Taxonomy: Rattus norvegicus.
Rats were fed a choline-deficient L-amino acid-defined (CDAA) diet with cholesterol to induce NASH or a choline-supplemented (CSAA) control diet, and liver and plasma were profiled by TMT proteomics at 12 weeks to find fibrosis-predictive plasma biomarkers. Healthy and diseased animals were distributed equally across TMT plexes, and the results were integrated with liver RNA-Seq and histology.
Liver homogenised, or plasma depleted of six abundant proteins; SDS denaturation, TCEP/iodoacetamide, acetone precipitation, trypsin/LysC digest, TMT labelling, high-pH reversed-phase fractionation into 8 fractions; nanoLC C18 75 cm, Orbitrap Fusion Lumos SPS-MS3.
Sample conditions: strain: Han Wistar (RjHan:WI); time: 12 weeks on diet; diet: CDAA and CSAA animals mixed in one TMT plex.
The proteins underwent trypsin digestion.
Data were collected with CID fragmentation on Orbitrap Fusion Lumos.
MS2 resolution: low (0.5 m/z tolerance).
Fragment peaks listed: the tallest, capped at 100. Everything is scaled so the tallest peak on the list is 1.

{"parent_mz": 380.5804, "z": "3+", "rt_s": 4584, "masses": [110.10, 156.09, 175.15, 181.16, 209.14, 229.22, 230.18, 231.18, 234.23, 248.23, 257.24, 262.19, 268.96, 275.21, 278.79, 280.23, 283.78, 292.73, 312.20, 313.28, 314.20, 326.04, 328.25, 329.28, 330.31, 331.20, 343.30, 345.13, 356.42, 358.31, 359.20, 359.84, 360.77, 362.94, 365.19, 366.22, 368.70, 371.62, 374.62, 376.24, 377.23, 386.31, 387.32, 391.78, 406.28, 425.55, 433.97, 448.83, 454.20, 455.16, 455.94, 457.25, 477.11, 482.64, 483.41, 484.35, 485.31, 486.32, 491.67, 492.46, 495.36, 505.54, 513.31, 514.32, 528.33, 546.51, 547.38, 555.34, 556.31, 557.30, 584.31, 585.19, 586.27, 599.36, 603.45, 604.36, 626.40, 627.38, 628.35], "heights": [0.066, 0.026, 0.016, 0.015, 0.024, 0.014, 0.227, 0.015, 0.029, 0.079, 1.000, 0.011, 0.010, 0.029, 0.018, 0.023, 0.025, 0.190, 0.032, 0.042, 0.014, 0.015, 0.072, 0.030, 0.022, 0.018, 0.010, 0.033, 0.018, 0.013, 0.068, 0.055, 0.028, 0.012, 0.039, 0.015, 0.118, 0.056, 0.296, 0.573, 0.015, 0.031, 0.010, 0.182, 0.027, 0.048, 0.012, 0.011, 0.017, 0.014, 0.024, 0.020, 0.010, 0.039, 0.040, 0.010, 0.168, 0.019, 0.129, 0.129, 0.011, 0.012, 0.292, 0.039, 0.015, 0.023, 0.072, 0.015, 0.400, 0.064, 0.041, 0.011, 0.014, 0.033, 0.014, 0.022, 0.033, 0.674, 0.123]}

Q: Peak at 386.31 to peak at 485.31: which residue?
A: A gap of 99.00 fits valine (V), residue mass 99.07.

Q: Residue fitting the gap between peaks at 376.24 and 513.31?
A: The step is 137.07; histidine (H) has residue mass 137.06 and matches it.

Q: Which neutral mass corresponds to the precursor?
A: It comes to 1138.719 Da, via (m/z − 1.00728) × 3.

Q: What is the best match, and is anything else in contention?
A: [+229.1629]-VGVAAHK[+229.1629]
Confidence: 0.99

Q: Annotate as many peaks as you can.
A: 376.24 y1+; 513.31 y2+; 257.24 y2++; 584.31 y3+; 292.73 y3++; 328.25 y4++; 406.28 y6++; 386.31 b2+; 485.31 b3+; 556.31 b4+; 627.38 b5+; 359.20 y1-NH3+; 374.62 precursor-H2O+++; 110.10 immonium H; 377.23 y1+ 13C; 387.32 b2+ 13C; 486.32 b3+ 13C; 514.32 y2+ 13C; 557.30 b4+ 13C; 585.19 y3+ 13C; 628.35 b5+ 13C

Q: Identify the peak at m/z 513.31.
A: Peak at m/z 513.31, assigned y2+: the last 2 residues (HK), charge 1+.

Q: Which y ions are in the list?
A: y1, y2, y3, y4 and y6.

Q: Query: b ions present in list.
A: b2, b3, b4 and b5.

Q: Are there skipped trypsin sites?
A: None.